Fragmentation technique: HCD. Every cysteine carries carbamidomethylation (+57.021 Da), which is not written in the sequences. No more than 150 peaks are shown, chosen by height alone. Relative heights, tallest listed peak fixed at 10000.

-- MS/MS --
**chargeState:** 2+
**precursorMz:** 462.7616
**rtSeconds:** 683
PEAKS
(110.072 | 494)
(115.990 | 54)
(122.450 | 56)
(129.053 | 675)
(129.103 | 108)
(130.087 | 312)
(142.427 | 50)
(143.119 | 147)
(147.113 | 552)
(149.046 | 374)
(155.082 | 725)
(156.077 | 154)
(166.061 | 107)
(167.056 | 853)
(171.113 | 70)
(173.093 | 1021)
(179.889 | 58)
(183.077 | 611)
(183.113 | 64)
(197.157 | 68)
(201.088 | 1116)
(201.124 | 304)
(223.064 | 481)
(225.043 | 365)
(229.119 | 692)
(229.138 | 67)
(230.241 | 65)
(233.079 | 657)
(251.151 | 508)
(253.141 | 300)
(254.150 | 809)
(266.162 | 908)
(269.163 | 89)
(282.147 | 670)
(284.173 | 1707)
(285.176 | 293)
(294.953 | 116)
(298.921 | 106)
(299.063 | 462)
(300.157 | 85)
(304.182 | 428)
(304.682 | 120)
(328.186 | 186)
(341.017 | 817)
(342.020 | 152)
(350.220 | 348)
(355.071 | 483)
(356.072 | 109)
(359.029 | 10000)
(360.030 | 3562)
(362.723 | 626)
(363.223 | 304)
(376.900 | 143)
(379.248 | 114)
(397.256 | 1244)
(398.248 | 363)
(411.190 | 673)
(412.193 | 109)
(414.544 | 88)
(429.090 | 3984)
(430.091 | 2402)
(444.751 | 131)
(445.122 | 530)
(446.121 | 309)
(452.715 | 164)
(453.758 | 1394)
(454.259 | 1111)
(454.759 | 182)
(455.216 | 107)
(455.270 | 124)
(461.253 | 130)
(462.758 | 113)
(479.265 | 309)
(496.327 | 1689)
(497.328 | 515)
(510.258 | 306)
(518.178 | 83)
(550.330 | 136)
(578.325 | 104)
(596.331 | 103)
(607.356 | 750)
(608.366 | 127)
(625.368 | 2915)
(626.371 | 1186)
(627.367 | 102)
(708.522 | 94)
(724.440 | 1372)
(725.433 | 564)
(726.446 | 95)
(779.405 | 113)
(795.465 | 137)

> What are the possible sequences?
EAVEVIHK (secure)

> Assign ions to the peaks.
110.072 [Imm-H], 129.103 [y(1)-H2O], 130.087 [y(1)-NH3], 143.119 [int(AV-CO)], 147.113 [y(1)], 171.113 [int(AV)], 173.093 [a(2)], 183.077 [b(2)-H2O], 201.088 [b(2)], 201.124 [int(VE-CO)], 229.119 [int(VE)], 251.151 [int(IH)], 266.162 [y(2)-H2O], 282.147 [b(3)-H2O], 284.173 [y(2)], 285.176 [y(2)+i], 300.157 [b(3)], 304.182 [y(5)-H2O²⁺], 304.682 [y(5)-H2O²⁺+i], 328.186 [int(VEV)], 350.220 [int(VIH)], 362.723 [y(6)²⁺], 363.223 [y(6)²⁺+i], 379.248 [y(3)-H2O], 397.256 [y(3)], 411.190 [b(4)-H2O], 412.193 [b(4)-H2O+i], 453.758 [precursor-H2O²⁺], 454.259 [precursor-H2O²⁺+i], 454.759 [precursor-H2O²⁺+2i], 479.265 [int(EVIH)], 496.327 [y(4)], 497.328 [y(4)+i], 510.258 [b(5)-H2O], 607.356 [y(5)-H2O], 625.368 [y(5)], 626.371 [y(5)+i], 724.440 [y(6)]

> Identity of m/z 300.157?
The ion at m/z 300.157 is b(3), corresponding to the first 3 residues (EAV), charge 1+.

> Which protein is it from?
Putative neutrophil cytosol factor 1B (NCF1B, A6NI72), residues 252 to 259 (not unique: other genes encoding it, 2).

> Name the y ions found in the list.
y1, y2, y3, y4, y5 and y6.

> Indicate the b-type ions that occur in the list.
b2 and b3.